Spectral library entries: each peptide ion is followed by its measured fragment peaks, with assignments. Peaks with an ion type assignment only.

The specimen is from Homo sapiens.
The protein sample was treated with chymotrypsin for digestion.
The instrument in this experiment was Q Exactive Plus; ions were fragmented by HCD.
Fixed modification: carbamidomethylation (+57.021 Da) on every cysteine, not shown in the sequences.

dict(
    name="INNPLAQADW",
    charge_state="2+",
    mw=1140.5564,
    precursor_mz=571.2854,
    peaks=[(101.071,4.8,"imm. Q"),(159.092,46.4,"imm. W"),(183.149,13.4,"internal PL-CO"),(187.071,6.3,"internal AD"),(200.103,34.8,"internal AQ"),(200.139,10.1,"a2"),(205.097,100.0,"y1"),(211.108,4.6,"b2-NH3"),(211.144,13.2,"internal PL"),(228.134,29.1,"b2"),(229.094,8.6,"internal NN"),(271.139,7.9,"internal AQA"),(282.181,13.9,"internal PLA"),(302.113,13.5,"y2-H2O"),(315.130,8.8,"internal QAD"),(320.124,46.2,"y2"),(325.150,4.9,"b3-NH3"),(325.187,10.6,"internal NPL"),(342.177,22.1,"b3"),(386.166,13.7,"internal AQAD"),(391.161,8.1,"y3"),(396.225,6.4,"internal NPLA"),(410.241,22.7,"internal PLAQ"),(411.238,7.0,"a4"),(422.203,21.4,"b4-NH3"),(439.228,15.9,"b4"),(481.276,4.6,"internal PLAQA"),(501.209,8.0,"y4-H2O"),(519.219,4.7,"y4"),(535.289,12.7,"b5-NH3"),(552.318,10.7,"b5"),(596.302,18.0,"internal PLAQAD"),(606.325,12.6,"b6-NH3"),(623.353,11.3,"b6"),(734.380,5.5,"b7-NH3"),(751.414,8.9,"b7"),(800.395,7.4,"y7")]
)
How sure: 98%

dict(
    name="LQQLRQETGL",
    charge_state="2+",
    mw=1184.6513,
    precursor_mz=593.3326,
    peaks=[(101.071,24.3,"imm. Q"),(132.102,26.2,"y1"),(159.076,27.5,"internal TG"),(189.123,28.0,"y2"),(225.123,25.7,"b2-NH3"),(242.149,70.8,"b2"),(290.172,15.0,"y3"),(370.208,16.1,"b3"),(519.275,8.7,"b9-NH3^2"),(527.784,20.2,"b9^2"),(639.394,8.7,"b5"),(703.372,24.3,"y6"),(767.453,7.2,"b6"),(816.458,29.4,"y7"),(868.493,8.0,"a7"),(896.494,25.8,"b7"),(926.505,17.9,"y8-H2O"),(927.494,17.2,"y8-NH3"),(944.515,100.0,"y8"),(997.537,9.4,"b8"),(1054.560,10.1,"b9")]
)
How sure: 99%

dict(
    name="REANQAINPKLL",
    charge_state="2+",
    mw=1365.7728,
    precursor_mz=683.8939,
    peaks=[(212.103,1.6,"internal NP"),(226.155,80.9,"internal PK"),(228.134,2.4,"internal IN"),(245.186,4.4,"y2"),(335.667,6.4,"b6^2"),(339.238,8.7,"internal PKL"),(340.198,12.1,"internal NPK"),(373.281,3.4,"y3"),(392.207,2.7,"b7^2"),(440.718,1.6,"b8-NH3^2"),(449.228,2.8,"b8^2"),(453.280,3.3,"internal INPK"),(470.333,15.6,"y4"),(471.234,2.1,"b4"),(497.759,2.6,"b9^2"),(552.798,1.5,"b10-H2O^2"),(553.291,17.4,"b10-NH3^2"),(561.805,4.4,"b10^2"),(584.378,3.1,"y5"),(599.289,5.9,"b5"),(609.342,20.1,"b11-H2O^2"),(618.346,50.4,"b11^2"),(642.330,2.1,"a6"),(670.326,14.6,"b6"),(674.890,2.8,"precursor-H2O^2"),(675.383,5.5,"precursor-NH3^2"),(755.414,11.4,"a7"),(783.411,35.6,"b7"),(869.457,7.8,"a8"),(880.428,7.2,"b8-NH3"),(897.453,100.0,"b8"),(1105.573,1.5,"b10-NH3"),(1122.601,7.3,"b10")]
)
How sure: 99%

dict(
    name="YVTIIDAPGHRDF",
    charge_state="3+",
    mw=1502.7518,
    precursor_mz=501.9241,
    peaks=[(120.081,2.2,"imm. F"),(136.076,100.0,"imm. Y"),(173.128,2.2,"internal VT-CO"),(183.113,1.5,"internal VT-H2O"),(187.144,58.2,"internal TI-CO"),(197.129,2.0,"internal TI-H2O"),(199.180,5.6,"internal II-CO"),(201.123,4.4,"internal VT"),(215.139,29.5,"internal TI"),(227.175,2.0,"internal II"),(229.118,9.6,"internal ID"),(235.144,78.2,"a2"),(263.139,14.5,"b2"),(287.641,1.5,"y4^2"),(300.155,4.3,"internal IDA"),(328.223,1.6,"internal TII"),(342.203,3.2,"internal IID"),(346.176,3.6,"b3-H2O"),(364.187,3.2,"b3"),(364.678,21.0,"y6^2"),(400.196,12.0,"y7^2"),(437.214,3.2,"y3"),(443.250,4.7,"internal TIID"),(457.709,4.9,"y8^2"),(459.258,1.8,"b4-H2O"),(505.245,1.6,"y9-H2O^2"),(514.250,13.0,"y9^2"),(570.797,1.7,"y10^2"),(574.274,4.2,"y4"),(621.317,5.2,"y11^2"),(631.294,10.3,"y5"),(711.323,2.3,"y6-NH3"),(728.347,49.1,"y6"),(781.379,1.2,"y7-H2O"),(782.360,1.2,"y7-NH3"),(799.384,30.1,"y7"),(897.383,1.5,"y8-NH3"),(914.411,27.0,"y8"),(1010.466,1.4,"y9-NH3"),(1027.495,22.1,"y9")]
)
How sure: 99%